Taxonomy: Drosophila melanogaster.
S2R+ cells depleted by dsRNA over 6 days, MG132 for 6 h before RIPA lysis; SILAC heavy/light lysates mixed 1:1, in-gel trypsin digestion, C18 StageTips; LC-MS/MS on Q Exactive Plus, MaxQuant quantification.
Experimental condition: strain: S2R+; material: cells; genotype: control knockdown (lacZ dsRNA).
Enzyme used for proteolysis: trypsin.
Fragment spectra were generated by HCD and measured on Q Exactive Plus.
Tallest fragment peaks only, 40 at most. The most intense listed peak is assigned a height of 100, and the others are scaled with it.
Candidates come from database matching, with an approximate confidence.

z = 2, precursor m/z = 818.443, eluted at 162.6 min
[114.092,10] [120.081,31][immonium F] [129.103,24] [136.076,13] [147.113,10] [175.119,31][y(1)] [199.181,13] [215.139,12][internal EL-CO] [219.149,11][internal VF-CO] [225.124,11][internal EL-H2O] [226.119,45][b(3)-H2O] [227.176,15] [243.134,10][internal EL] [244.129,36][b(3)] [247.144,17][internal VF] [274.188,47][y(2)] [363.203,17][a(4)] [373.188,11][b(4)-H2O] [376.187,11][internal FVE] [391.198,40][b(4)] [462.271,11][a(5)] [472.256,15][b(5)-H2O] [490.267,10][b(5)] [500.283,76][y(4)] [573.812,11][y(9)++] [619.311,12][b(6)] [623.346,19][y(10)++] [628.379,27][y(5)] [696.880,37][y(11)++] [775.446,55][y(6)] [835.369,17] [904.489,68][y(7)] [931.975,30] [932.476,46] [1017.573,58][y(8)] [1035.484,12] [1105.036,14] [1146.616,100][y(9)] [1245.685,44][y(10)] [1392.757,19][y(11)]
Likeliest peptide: GSVFVELEFKPEVR - confident, 99%
Modified residues: none
Elemental formula: C76H118N18O22
Matched intensity: 81%
Backbone bonds with an ion: 10 of 13
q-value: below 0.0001
Observed mass: 1634.871 Da